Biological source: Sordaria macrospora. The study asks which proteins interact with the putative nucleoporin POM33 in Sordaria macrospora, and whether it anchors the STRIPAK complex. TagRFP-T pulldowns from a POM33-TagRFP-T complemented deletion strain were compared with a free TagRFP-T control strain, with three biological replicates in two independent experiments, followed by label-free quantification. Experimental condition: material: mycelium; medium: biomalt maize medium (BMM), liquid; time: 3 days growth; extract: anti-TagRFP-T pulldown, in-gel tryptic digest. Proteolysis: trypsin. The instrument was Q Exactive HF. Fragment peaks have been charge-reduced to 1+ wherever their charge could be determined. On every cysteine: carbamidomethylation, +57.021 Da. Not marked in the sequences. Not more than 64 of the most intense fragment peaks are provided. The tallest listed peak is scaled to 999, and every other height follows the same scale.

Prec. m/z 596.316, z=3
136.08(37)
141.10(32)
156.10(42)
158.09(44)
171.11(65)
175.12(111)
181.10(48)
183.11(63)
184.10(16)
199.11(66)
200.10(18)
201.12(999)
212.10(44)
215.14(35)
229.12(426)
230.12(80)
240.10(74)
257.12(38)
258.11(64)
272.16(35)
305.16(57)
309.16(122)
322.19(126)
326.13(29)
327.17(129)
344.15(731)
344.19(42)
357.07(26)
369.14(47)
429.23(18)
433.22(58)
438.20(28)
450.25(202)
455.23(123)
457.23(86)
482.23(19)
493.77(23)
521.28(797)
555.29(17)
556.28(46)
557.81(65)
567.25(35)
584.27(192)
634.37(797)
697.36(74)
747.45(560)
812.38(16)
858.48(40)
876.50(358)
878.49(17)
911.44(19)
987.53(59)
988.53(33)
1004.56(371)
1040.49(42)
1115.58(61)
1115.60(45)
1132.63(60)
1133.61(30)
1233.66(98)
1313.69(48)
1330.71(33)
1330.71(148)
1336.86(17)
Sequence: DLDLPTQQELLAQFR (very high)
Elemental formula: C79H127N21O26; Theoretical neutral mass: 1785.9261 Da; Matched intensity: 91%; Bonds covered: 12 of 14; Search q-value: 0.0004; Measured neutral mass: 1785.926 Da; Stretches of unproven order: D1-L2, T6-Q7
Annotation: y1 = 175.12 | y2 = 322.19 | y3 = 450.25 | y4 = 521.28 | y5 = 634.37 | y6 = 747.45 | y7 = 876.50 | y8 = 1004.56 | y10 = 1233.66 | y11 = 1330.71 | b2 = 229.12 | b3 = 344.15 | b4 = 457.23 | b8 = 911.44 | b9 = 1040.49 | y1-NH3 = 158.09 | y2-NH3 = 305.16 | y3-NH3 = 433.22 | y7-H2O = 858.48 | y8-NH3 = 987.53 | y8-H2O^2 = 493.77 | y9-NH3 = 1115.58 | y9-H2O^2 = 557.81 | y11-NH3 = 1313.69 | b3-H2O = 326.13 | a2 = 201.12 | a4 = 429.23 | internal PT-CO = 171.11 | internal PT-H2O = 181.10 | internal PT = 199.11 | internal AQ = 200.10 | internal TQ-H2O = 212.10 | internal TQ = 230.12 | internal QE-H2O = 240.10 | internal QQ = 257.12 | internal QE = 258.11 | internal PTQ-H2O = 309.16 | internal PTQ = 327.17 | internal PTQQ = 455.23 | internal PTQQE = 584.27 | internal PTQQEL = 697.36